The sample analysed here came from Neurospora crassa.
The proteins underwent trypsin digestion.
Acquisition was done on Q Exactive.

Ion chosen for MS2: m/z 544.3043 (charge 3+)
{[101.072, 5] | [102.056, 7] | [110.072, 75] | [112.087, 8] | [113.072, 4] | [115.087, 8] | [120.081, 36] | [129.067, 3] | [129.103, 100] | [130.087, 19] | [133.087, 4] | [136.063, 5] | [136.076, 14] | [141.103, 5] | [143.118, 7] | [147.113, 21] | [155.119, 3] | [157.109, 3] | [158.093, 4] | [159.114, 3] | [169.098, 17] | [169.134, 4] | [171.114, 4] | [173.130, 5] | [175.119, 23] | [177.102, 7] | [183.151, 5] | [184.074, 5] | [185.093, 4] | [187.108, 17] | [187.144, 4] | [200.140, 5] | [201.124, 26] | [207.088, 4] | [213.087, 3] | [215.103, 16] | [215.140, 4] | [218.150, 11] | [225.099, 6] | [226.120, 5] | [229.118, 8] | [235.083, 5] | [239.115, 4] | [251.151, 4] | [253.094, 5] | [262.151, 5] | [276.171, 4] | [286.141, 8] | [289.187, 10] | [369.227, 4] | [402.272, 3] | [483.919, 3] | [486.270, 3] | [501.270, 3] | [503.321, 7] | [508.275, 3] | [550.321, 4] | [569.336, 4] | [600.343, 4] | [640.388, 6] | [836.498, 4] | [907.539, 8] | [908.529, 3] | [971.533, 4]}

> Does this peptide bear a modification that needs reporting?
Yes. Modification entry: oxidation on M8.

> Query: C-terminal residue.
Lysine (K)

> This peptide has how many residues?
15 residues long.

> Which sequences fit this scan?
VDLGFKAM[Oxidation]IHTLAAK (99%)

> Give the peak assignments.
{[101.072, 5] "unknown" | [102.056, 7] "unknown" | [110.072, 75] "immonium H" | [112.087, 8] "unknown" | [113.072, 4] "unknown" | [115.087, 8] "unknown" | [120.081, 36] "immonium F" | [129.067, 3] "unknown" | [129.103, 100] "y1-18" | [130.087, 19] "y1-17" | [133.087, 4] "unknown" | [136.063, 5] "unknown" | [136.076, 14] "unknown" | [141.103, 5] "unknown" | [143.118, 7] "int LG-28" | [147.113, 21] "y1" | [155.119, 3] "unknown" | [157.109, 3] "unknown" | [158.093, 4] "unknown" | [159.114, 3] "unknown" | [169.098, 17] "unknown" | [169.134, 4] "unknown" | [171.114, 4] "int LG" | [173.130, 5] "unknown" | [175.119, 23] "unknown" | [177.102, 7] "unknown" | [183.151, 5] "unknown" | [184.074, 5] "unknown" | [185.093, 4] "unknown" | [187.108, 17] "a2" | [187.144, 4] "int TL-28" | [200.140, 5] "y2-18" | [201.124, 26] "y2-17" | [207.088, 4] "unknown" | [213.087, 3] "unknown" | [215.103, 16] "b2" | [215.140, 4] "int TL" | [218.150, 11] "y2" | [225.099, 6] "unknown" | [226.120, 5] "unknown" | [229.118, 8] "int DL" | [235.083, 5] "unknown" | [239.115, 4] "int HT" | [251.151, 4] "int IH" | [253.094, 5] "unknown" | [262.151, 5] "unknown" | [276.171, 4] "int FK" | [286.141, 8] "int DLG" | [289.187, 10] "y3" | [369.227, 4] "unknown" | [402.272, 3] "y4" | [483.919, 3] "unknown" | [486.270, 3] "y9^2" | [501.270, 3] "unknown" | [503.321, 7] "y5" | [508.275, 3] "unknown" | [550.321, 4] "y10^2" | [569.336, 4] "unknown" | [600.343, 4] "unknown" | [640.388, 6] "y6" | [836.498, 4] "y8-64" | [907.539, 8] "y9-64" | [908.529, 3] "unknown" | [971.533, 4] "y9"}